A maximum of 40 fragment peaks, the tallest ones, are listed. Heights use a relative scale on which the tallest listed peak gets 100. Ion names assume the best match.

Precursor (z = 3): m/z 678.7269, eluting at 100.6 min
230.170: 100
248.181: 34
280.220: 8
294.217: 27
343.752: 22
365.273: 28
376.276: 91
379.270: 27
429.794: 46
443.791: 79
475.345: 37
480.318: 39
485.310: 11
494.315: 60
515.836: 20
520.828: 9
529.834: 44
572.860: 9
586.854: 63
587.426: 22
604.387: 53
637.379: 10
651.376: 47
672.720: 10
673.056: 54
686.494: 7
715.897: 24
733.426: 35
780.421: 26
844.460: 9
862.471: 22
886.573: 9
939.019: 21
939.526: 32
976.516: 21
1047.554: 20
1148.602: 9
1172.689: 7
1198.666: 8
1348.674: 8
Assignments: whole tag 230.170, b(1)^2 294.217, b(2)^2 343.752, y(1) 376.276, b(3)^2 379.270, b(4)^2 443.791, y(2) 475.345, b(5)-H2O^2 485.310, b(5)^2 494.315, b(6)-H2O^2 520.828, b(6)^2 529.834, b(7)^2 586.854, b(1) 587.426, y(3) 604.387, b(8)^2 651.376, p-H2O^3 672.720, p-NH3^3 673.056, b(2) 686.494, b(9)^2 715.897, y(4) 733.426, b(10)^2 780.421, y(5)-H2O 844.460, y(5) 862.471, b(4) 886.573, y(6) 976.516, y(7) 1047.554, y(8) 1148.602, y(10) 1348.674
Interpretation: (+229.16)-K(+229.16)VAETANEEEVK(+229.16) (near certain, 99%)
PTMs: a TMT 6/10/11-plex tag on the N-terminus, a TMT 6/10/11-plex tag on K1 and a TMT 6/10/11-plex tag on K12
Theoretical neutral mass: 2033.1613 Da
Precursor error: -1.2 ppm
Share of listed intensity explained: 78%
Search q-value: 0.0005
Protein match: ATP-binding cassette sub-family E member 1 (ABCE1, P61221)
Location: 332-343
Protein's organism: Homo sapiens
Precursor neutral mass: 2033.159 Da
Peptide ends: one end was not made by the enzyme
Residues the ladder does not order: none

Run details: The biological material was derived from Homo sapiens. Conditions of this sample: material: lung tissue; clinical group: never-smoker lung adenocarcinoma without EGFR or ALK alteration; extract: tryptic peptides, high-pH reversed-phase fraction, global proteome; fraction: 10. The proteins had been digested by trypsin. Spectra were recorded on Q Exactive using HCD fragmentation.